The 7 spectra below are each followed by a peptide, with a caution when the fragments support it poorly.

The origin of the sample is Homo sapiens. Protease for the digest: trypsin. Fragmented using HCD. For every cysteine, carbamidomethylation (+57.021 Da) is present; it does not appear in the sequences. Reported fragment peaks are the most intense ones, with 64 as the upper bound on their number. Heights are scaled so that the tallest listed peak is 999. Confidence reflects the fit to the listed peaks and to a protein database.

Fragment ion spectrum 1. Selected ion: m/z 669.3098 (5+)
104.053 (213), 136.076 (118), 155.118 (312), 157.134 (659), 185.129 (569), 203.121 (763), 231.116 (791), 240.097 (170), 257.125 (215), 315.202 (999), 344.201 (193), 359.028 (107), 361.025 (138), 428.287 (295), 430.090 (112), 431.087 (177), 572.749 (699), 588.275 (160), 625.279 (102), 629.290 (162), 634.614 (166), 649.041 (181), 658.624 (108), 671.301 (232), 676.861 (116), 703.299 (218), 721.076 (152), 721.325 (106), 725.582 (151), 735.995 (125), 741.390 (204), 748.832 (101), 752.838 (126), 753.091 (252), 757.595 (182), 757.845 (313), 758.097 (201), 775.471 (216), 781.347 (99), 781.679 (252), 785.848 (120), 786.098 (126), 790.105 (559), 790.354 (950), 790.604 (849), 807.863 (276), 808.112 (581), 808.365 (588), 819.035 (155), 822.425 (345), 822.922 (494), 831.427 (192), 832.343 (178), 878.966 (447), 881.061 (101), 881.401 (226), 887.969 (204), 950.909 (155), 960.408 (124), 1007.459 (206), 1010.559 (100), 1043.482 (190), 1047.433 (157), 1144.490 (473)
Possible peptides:
  LAMEQQWLHGHPHMHGGHLPSQEDYYSR selected as M+1, probability 0.80
Fragment annotation:
104.053 213 imm. M
136.076 118 imm. Y
155.118 312 unassigned
157.134 659 a2+
185.129 569 b2+
203.121 763 unassigned
231.116 791 unassigned
240.097 170 unassigned
257.125 215 unassigned
315.202 999 unassigned
344.201 193 unassigned
359.028 107 unassigned
361.025 138 unassigned
428.287 295 unassigned
430.090 112 unassigned
431.087 177 unassigned
572.749 699 y9++
588.275 160 y4+
625.279 102 unassigned
629.290 162 y10++
634.614 166 unassigned
649.041 181 unassigned
658.624 108 unassigned
671.301 232 unassigned
676.861 116 unassigned
703.299 218 y5+
721.076 152 unassigned
721.325 106 unassigned
725.582 151 unassigned
735.995 125 unassigned
741.390 204 unassigned
748.832 101 unassigned
752.838 126 unassigned
753.091 252 unassigned
757.595 182 unassigned
757.845 313 unassigned
758.097 201 unassigned
775.471 216 unassigned
781.347 99 y20+++
781.679 252 y20+++ 13C
785.848 120 unassigned
786.098 126 unassigned
790.105 559 unassigned
790.354 950 unassigned
790.604 849 unassigned
807.863 276 unassigned
808.112 581 unassigned
808.365 588 unassigned
819.035 155 y21+++
822.425 345 unassigned
822.922 494 unassigned
831.427 192 unassigned
832.343 178 y6+
878.966 447 unassigned
881.061 101 y22+++
881.401 226 y22+++ 13C
887.969 204 unassigned
950.909 155 unassigned
960.408 124 y7+
1007.459 206 unassigned
1010.559 100 unassigned
1043.482 190 unassigned
1047.433 157 y8+
1144.490 473 y9+

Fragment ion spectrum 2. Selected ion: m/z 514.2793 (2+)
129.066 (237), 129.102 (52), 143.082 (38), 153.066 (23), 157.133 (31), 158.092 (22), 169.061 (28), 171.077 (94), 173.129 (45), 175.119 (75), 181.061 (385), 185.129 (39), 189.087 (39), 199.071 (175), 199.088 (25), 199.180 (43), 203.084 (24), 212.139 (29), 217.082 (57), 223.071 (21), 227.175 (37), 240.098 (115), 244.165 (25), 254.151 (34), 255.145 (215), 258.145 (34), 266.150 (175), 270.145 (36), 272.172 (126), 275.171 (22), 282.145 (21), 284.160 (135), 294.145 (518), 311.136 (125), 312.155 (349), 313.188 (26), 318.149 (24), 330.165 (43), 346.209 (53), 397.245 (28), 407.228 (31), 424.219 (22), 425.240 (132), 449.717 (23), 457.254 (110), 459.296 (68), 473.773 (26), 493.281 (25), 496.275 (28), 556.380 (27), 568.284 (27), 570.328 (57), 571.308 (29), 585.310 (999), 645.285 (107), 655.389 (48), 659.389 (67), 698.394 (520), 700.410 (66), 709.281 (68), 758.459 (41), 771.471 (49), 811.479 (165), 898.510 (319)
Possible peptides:
  [+42.0106]-SSILAGGQPR, probability 0.99
Fragment annotation:
129.066 237 int(AG)
129.102 52 unassigned
143.082 38 unassigned
153.066 23 unassigned
157.133 31 int(LA-CO)
158.092 22 y1-NH3+
169.061 28 unassigned
171.077 94 unassigned
173.129 45 unassigned
175.119 75 y1+
181.061 385 unassigned
185.129 39 int(LA)
189.087 39 a2+
199.071 175 b2-H2O+
199.088 25 unassigned
199.180 43 int(IL-CO)
203.084 24 unassigned
212.139 29 unassigned
217.082 57 b2+
223.071 21 unassigned
227.175 37 int(IL)
240.098 115 unassigned
244.165 25 unassigned
254.151 34 unassigned
255.145 215 y2-NH3+
258.145 34 unassigned
266.150 175 unassigned
270.145 36 unassigned
272.172 126 y2+
275.171 22 unassigned
282.145 21 unassigned
284.160 135 unassigned
294.145 518 unassigned
311.136 125 unassigned
312.155 349 b3-H2O+
313.188 26 unassigned
318.149 24 unassigned
330.165 43 b3+
346.209 53 unassigned
397.245 28 unassigned
407.228 31 unassigned
424.219 22 unassigned
425.240 132 b4-H2O+
449.717 23 unassigned
457.254 110 y4+
459.296 68 unassigned
473.773 26 unassigned
493.281 25 unassigned
496.275 28 b5-H2O+
556.380 27 unassigned
568.284 27 y6-NH3+
570.328 57 unassigned
571.308 29 b6+
585.310 999 y6+
645.285 107 unassigned
655.389 48 unassigned
659.389 67 unassigned
698.394 520 y7+
700.410 66 unassigned
709.281 68 unassigned
758.459 41 unassigned
771.471 49 unassigned
811.479 165 y8+
898.510 319 y9+

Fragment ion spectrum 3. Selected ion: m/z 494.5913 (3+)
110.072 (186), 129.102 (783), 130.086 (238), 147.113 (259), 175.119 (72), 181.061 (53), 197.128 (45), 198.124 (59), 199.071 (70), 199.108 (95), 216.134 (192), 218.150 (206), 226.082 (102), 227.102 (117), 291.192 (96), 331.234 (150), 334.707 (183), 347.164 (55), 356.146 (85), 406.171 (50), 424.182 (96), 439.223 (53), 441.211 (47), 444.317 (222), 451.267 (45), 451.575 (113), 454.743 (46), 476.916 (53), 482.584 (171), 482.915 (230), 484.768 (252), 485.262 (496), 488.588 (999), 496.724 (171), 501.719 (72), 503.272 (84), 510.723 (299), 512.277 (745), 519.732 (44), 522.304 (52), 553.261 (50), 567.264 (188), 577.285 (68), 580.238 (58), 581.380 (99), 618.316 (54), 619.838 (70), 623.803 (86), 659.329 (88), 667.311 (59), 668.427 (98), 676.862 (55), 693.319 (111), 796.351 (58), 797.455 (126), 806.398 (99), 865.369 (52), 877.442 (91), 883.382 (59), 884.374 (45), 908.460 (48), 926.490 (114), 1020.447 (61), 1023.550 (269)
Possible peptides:
  ENSKPEESHLLAK, probability 0.99
Fragment annotation:
110.072 186 imm. H
129.102 783 y1-H2O+
130.086 238 y1-NH3+
147.113 259 y1+
175.119 72 unassigned
181.061 53 unassigned
197.128 45 unassigned
198.124 59 int(SK-H2O)
199.071 70 unassigned
199.108 95 int(PE-CO)
216.134 192 int(SK)
218.150 206 y2+
226.082 102 b2-H2O+
227.102 117 int(PE)
291.192 96 y5++
331.234 150 y3+
334.707 183 y6++
347.164 55 unassigned
356.146 85 int(PEE)
406.171 50 unassigned
424.182 96 unassigned
439.223 53 unassigned
441.211 47 b4-H2O+
444.317 222 y4+
451.267 45 int(SHLL)
451.575 113 y12+++
454.743 46 y8-H2O++
476.916 53 unassigned
482.584 171 unassigned
482.915 230 unassigned
484.768 252 unassigned
485.262 496 unassigned
488.588 999 parent-H2O+++
496.724 171 unassigned
501.719 72 unassigned
503.272 84 y9-H2O++
510.723 299 b9-H2O++
512.277 745 y9++
519.732 44 b9++
522.304 52 unassigned
553.261 50 unassigned
567.264 188 b10-H2O++
577.285 68 unassigned
580.238 58 int(PEESH)
581.380 99 y5+
618.316 54 unassigned
619.838 70 y11++
623.803 86 b11-H2O++
659.329 88 b12-H2O++
667.311 59 b6-H2O+
668.427 98 unassigned
676.862 55 y12++
693.319 111 int(PEESHL)
796.351 58 b7-H2O+
797.455 126 y7+
806.398 99 unassigned
865.369 52 unassigned
877.442 91 unassigned
883.382 59 b8-H2O+
884.374 45 b8-NH3+
908.460 48 unassigned
926.490 114 y8+
1020.447 61 b9-H2O+
1023.550 269 y9+

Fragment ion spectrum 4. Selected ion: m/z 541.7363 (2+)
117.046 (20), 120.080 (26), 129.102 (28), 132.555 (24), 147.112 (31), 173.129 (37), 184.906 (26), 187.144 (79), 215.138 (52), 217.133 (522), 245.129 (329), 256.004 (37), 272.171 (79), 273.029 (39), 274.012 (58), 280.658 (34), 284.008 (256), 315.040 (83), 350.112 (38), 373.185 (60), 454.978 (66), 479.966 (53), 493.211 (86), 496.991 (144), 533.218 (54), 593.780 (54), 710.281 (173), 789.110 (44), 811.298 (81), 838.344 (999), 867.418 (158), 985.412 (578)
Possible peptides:
  PFQCSVCGK, probability 0.60
Fragment annotation:
117.046 20 unassigned
120.080 26 imm. F
129.102 28 y1-H2O+
132.555 24 unassigned
147.112 31 y1+
173.129 37 unassigned
184.906 26 unassigned
187.144 79 unassigned
215.138 52 unassigned
217.133 522 a2+
245.129 329 b2+
256.004 37 unassigned
272.171 79 unassigned
273.029 39 unassigned
274.012 58 unassigned
280.658 34 unassigned
284.008 256 unassigned
315.040 83 unassigned
350.112 38 unassigned
373.185 60 b3+
454.978 66 unassigned
479.966 53 unassigned
493.211 86 y8++
496.991 144 unassigned
533.218 54 b4+
593.780 54 unassigned
710.281 173 y6+
789.110 44 unassigned
811.298 81 unassigned
838.344 999 y7+
867.418 158 unassigned
985.412 578 y8+

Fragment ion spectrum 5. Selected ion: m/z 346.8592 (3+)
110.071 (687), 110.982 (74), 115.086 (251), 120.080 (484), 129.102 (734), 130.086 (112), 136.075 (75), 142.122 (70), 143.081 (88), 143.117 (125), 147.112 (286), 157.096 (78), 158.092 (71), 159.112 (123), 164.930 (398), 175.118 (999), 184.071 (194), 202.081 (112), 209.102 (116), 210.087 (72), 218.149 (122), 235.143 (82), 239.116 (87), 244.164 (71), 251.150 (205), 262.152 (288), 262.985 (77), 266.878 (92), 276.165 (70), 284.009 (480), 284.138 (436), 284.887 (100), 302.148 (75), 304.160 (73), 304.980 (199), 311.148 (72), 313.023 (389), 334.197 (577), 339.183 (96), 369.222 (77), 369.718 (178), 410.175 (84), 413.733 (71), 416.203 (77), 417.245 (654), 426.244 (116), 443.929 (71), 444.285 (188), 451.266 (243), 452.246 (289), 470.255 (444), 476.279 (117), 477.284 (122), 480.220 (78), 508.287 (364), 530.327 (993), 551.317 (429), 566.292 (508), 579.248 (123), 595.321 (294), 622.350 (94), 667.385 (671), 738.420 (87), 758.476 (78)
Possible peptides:
  VGGSAHLLER, probability 0.99
Fragment annotation:
110.071 687 imm. H
110.982 74 unassigned
115.086 251 unassigned
120.080 484 unassigned
129.102 734 a2+
130.086 112 unassigned
136.075 75 unassigned
142.122 70 unassigned
143.081 88 unassigned
143.117 125 unassigned
147.112 286 unassigned
157.096 78 b2+
158.092 71 y1-NH3+
159.112 123 unassigned
164.930 398 unassigned
175.118 999 y1+
184.071 194 int(GGS-H2O)
202.081 112 int(GGS)
209.102 116 int(AH)
210.087 72 unassigned
218.149 122 unassigned
235.143 82 unassigned
239.116 87 unassigned
244.164 71 unassigned
251.150 205 int(HL)
262.152 288 unassigned
262.985 77 unassigned
266.878 92 unassigned
276.165 70 unassigned
284.009 480 unassigned
284.138 436 unassigned
284.887 100 unassigned
302.148 75 unassigned
304.160 73 y2+
304.980 199 unassigned
311.148 72 unassigned
313.023 389 unassigned
334.197 577 y5++
339.183 96 unassigned
369.222 77 unassigned
369.718 178 y6++
410.175 84 unassigned
413.733 71 unassigned
416.203 77 unassigned
417.245 654 y3+
426.244 116 unassigned
443.929 71 unassigned
444.285 188 unassigned
451.266 243 unassigned
452.246 289 unassigned
470.255 444 y9++
476.279 117 unassigned
477.284 122 unassigned
480.220 78 unassigned
508.287 364 unassigned
530.327 993 y4+
551.317 429 unassigned
566.292 508 unassigned
579.248 123 unassigned
595.321 294 unassigned
622.350 94 unassigned
667.385 671 y5+
738.420 87 y6+
758.476 78 unassigned

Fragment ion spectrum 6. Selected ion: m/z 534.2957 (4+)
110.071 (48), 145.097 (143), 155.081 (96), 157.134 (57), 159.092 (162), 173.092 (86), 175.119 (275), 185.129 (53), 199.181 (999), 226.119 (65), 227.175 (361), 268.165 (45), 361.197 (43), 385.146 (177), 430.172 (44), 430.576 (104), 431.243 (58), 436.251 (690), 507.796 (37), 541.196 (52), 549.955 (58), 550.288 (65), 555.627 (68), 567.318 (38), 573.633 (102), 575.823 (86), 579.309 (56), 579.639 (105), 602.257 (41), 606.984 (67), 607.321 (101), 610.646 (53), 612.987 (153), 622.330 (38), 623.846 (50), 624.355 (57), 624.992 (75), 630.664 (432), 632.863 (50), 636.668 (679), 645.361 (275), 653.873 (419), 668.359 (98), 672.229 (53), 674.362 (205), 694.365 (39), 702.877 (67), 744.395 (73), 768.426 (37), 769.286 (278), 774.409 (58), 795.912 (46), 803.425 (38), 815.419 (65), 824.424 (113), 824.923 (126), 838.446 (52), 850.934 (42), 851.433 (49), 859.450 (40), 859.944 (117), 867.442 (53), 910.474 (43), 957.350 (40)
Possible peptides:
  ILATAGWDHRIRVFHWR, probability 0.99
Fragment annotation:
110.071 48 imm. H
145.097 143 int(AT-CO)
155.081 96 int(AT-H2O)
157.134 57 int(LA-CO)
159.092 162 imm. W
173.092 86 int(AT)
175.119 275 y1+
185.129 53 int(LA)
199.181 999 a2+
226.119 65 unassigned
227.175 361 b2+
268.165 45 unassigned
361.197 43 y2+
385.146 177 unassigned
430.172 44 int(AGWD)
430.576 104 unassigned
431.243 58 unassigned
436.251 690 y9+++
507.796 37 unassigned
541.196 52 unassigned
549.955 58 unassigned
550.288 65 unassigned
555.627 68 y12+++
567.318 38 unassigned
573.633 102 unassigned
575.823 86 unassigned
579.309 56 y13+++
579.639 105 y13+++ 13C
602.257 41 unassigned
606.984 67 unassigned
607.321 101 unassigned
610.646 53 unassigned
612.987 153 y14+++
622.330 38 unassigned
623.846 50 unassigned
624.355 57 unassigned
624.992 75 unassigned
630.664 432 unassigned
632.863 50 unassigned
636.668 679 y15+++
645.361 275 y9-NH3++
653.873 419 y9++
668.359 98 unassigned
672.229 53 unassigned
674.362 205 y16+++
694.365 39 unassigned
702.877 67 y10-NH3++
744.395 73 y5+
768.426 37 unassigned
769.286 278 unassigned
774.409 58 unassigned
795.912 46 y11-NH3++
803.425 38 unassigned
815.419 65 unassigned
824.424 113 y12-NH3++
824.923 126 y12-NH3++ 13C
838.446 52 unassigned
850.934 42 unassigned
851.433 49 unassigned
859.450 40 y13-H2O++
859.944 117 y13-NH3++
867.442 53 unassigned
910.474 43 y14-NH3++
957.350 40 unassigned

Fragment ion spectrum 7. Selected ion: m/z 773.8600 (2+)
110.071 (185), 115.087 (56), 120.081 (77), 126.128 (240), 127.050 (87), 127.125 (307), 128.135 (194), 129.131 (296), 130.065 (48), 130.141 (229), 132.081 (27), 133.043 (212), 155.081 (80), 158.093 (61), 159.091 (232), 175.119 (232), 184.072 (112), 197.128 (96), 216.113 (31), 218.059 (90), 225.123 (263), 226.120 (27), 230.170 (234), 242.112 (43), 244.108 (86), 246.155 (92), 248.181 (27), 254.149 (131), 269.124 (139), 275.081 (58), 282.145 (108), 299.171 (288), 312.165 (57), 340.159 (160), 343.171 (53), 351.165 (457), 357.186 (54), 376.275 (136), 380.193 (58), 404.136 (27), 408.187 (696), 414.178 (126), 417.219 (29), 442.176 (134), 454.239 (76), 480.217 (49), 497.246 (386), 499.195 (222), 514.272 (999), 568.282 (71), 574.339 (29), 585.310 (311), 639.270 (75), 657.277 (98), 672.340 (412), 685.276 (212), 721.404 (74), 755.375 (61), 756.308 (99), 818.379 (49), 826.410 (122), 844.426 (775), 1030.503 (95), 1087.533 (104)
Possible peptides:
  Q[+0.9840]LGCGWATSAPGNAR, probability 0.75
  QLGCGWATSAPGNAR selected as M+1, probability 0.20
The 1 Da shift has two readings: isotope or deamidation.
Fragment annotation (best match):
110.071 185 unassigned
115.087 56 unassigned
120.081 77 unassigned
126.128 240 unassigned
127.050 87 unassigned
127.125 307 unassigned
128.135 194 unassigned
129.131 296 unassigned
130.065 48 unassigned
130.141 229 unassigned
132.081 27 unassigned
133.043 212 imm. C(cam)
155.081 80 int(PG)
158.093 61 y1-NH3+
159.091 232 imm. W
175.119 232 y1+
184.072 112 unassigned
197.128 96 unassigned
216.113 31 int(GW-CO)
218.059 90 int(GC)
225.123 263 b2-H2O+
226.120 27 int(APG)
230.170 234 unassigned
242.112 43 unassigned
244.108 86 int(GW)
246.155 92 y2+
248.181 27 unassigned
254.149 131 unassigned
269.124 139 int(PGN)
275.081 58 int(GCG)
282.145 108 b3-H2O+
299.171 288 unassigned
312.165 57 unassigned
340.159 160 int(APGN)
343.171 53 y3-NH3+
351.165 457 unassigned
357.186 54 unassigned
376.275 136 unassigned
380.193 58 unassigned
404.136 27 int(CGW)
408.187 696 unassigned
414.178 126 unassigned
417.219 29 y4+
442.176 134 b4-H2O+
454.239 76 unassigned
480.217 49 unassigned
497.246 386 y5-NH3+
499.195 222 b5-H2O+
514.272 999 y5+
568.282 71 y6-NH3+
574.339 29 unassigned
585.310 311 y6+
639.270 75 unassigned
657.277 98 unassigned
672.340 412 y7+
685.276 212 b6-H2O+
721.404 74 unassigned
755.375 61 y8-H2O+
756.308 99 b7-H2O+
818.379 49 unassigned
826.410 122 y9-H2O+
844.426 775 y9+
1030.503 95 y10+
1087.533 104 y11+